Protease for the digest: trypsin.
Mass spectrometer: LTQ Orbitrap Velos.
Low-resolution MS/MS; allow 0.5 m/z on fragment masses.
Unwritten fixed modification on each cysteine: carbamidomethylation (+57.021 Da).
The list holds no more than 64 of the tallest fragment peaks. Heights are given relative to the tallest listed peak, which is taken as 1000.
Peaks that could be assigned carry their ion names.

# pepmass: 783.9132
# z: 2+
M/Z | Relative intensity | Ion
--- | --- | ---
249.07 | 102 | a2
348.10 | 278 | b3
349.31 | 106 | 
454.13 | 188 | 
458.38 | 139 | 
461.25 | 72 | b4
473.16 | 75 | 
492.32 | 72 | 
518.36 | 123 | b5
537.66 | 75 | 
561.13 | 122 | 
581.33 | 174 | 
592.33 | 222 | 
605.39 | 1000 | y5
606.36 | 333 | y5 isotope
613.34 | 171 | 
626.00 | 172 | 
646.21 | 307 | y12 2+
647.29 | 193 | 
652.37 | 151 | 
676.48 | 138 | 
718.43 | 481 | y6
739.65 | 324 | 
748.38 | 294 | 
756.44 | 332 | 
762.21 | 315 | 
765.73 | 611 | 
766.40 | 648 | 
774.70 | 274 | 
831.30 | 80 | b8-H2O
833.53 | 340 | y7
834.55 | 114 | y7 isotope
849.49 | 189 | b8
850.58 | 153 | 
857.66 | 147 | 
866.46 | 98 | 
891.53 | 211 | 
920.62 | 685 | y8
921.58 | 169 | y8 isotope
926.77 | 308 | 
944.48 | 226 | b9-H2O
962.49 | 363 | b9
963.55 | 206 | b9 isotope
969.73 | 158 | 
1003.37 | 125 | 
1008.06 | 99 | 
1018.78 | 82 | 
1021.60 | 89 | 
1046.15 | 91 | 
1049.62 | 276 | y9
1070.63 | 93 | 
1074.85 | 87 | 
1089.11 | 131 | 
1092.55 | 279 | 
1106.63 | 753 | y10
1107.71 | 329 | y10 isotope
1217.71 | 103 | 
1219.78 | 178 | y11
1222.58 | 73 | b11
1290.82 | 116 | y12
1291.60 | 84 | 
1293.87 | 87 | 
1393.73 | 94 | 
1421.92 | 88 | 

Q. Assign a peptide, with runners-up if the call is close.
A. LYALGESDLPYAVR - near certain, 99%

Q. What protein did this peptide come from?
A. Carotenoid cleavage dioxygenase 4 (POPTR_019G093400, B9IQS5, Populus trichocarpa), residues 269 to 282; the same sequence is also encoded elsewhere (other genes: 3).